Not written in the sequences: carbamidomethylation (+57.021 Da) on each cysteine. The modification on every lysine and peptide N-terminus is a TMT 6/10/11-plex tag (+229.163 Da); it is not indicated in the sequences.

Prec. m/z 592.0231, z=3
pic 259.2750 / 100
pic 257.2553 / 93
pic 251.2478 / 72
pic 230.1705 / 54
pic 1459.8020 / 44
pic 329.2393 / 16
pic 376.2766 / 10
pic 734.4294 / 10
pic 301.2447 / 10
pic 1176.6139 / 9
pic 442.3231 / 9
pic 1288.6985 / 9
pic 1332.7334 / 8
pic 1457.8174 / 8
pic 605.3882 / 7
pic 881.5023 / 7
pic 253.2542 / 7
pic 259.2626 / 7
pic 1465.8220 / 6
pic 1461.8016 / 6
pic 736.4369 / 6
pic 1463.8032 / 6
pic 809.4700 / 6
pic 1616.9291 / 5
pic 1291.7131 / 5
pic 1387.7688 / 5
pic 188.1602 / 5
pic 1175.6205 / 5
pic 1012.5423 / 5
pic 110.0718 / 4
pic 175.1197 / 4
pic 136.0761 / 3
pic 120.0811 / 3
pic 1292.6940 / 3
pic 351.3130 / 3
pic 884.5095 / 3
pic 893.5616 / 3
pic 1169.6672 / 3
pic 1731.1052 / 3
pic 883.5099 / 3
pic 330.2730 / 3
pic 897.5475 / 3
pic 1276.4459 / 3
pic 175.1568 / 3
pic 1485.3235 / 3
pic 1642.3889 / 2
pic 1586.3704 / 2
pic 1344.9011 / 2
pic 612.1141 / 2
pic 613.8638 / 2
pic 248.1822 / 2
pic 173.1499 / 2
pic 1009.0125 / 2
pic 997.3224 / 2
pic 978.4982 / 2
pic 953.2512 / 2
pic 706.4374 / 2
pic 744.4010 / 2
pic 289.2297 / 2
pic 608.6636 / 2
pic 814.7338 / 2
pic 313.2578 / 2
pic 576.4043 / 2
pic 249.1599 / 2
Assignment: VIYEFCKK, probability 0.90
PTMs: only the fixed ones; Precursor mass error: +0.4 ppm; Backbone bonds with an ion: 6 of 7; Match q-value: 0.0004; Protein match: Mitochondria-eating protein C-terminal domain-containing protein (MGAL_10B048980, A0A8B6BW48); Organism: Mytilus galloprovincialis
Peak annotations: immonium F = 120.0811, immonium Y = 136.0761, whole tag = 230.1705, a1 = 301.2447, b1 = 329.2393, y1 = 376.2766, b2 = 442.3231, b3 = 605.3882, a4 = 706.4374, b4 = 734.4294, b5 = 881.5023, y3 = 893.5616, y5 = 1169.6672, y6 = 1332.7334

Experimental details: The sample was obtained from Mytilus galloprovincialis. Experimental condition: run type: fraction series; material: gills; mixed conditions: control, solvent control (acetone) and TDCPP 10 µg/L at 7 and 28 days; extract: high pH reversed-phase peptide fraction; fraction: fraction 7. Proteins were subjected to digestion with trypsin. The instrument used was LTQ Orbitrap Elite.